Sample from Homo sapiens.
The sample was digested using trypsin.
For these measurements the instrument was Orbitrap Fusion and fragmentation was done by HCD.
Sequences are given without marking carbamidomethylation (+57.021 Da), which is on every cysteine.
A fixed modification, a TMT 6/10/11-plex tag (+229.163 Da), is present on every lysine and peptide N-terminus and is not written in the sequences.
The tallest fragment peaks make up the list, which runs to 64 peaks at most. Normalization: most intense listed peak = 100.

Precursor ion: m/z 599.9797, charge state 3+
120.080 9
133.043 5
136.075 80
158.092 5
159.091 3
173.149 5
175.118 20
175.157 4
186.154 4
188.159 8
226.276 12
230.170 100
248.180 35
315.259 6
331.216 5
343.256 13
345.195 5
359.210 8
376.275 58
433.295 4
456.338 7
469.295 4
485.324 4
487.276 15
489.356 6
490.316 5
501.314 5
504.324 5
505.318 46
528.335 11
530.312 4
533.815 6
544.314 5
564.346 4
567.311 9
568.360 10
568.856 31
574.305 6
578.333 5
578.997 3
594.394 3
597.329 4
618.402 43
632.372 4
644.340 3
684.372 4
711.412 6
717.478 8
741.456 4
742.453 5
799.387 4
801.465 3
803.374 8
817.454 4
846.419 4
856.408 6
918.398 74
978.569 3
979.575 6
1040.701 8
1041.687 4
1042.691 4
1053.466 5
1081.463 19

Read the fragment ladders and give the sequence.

Precursor neutral mass is 1796.917 Da (m/z 599.9797, charge state 3+).

y series (read from the C-terminus; start 19.018, water plus a proton):
y1 376.275: +357.257 = K(+229.16)
y2 505.318: +129.043 = E
y3 618.402: +113.084 = L/I
y4 717.478: +99.076 = V
Difference between MH+ and the last y ion: 1080.45 = a gap that this step does not resolve

Here is the b series, read from the N-terminus and starting from a proton (1.007):
b1 359.210: +358.203 = E with the terminal +229.16
b2 487.276: +128.066 = Q
b3 574.305: +87.029 = S
b5 803.374: +229.069 = a gap, perhaps D + N
b6 918.398: +115.024 = D
b7 1081.463: +163.065 = Y

Together the steps give EQS[229.069 Da]DYVLEK, with each open stretch written as its mass. Each L may be isoleucine.

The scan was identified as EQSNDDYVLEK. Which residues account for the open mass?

229.069: ND, 229.070 by calculation
Calculated mass 1796.920 Da; observed 1796.917 Da.

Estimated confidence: very high, 99%
Matched peaks: {"immonium Y": 136.075, "cleaved tag": 230.170, "a1": 331.216, "b1": 359.210, "y1": 376.275, "b2": 487.276, "y2": 505.318, "b3": 574.305, "y3": 618.402, "y4": 717.478, "b5": 803.374, "b6": 918.398, "a7": 1053.466, "b7": 1081.463}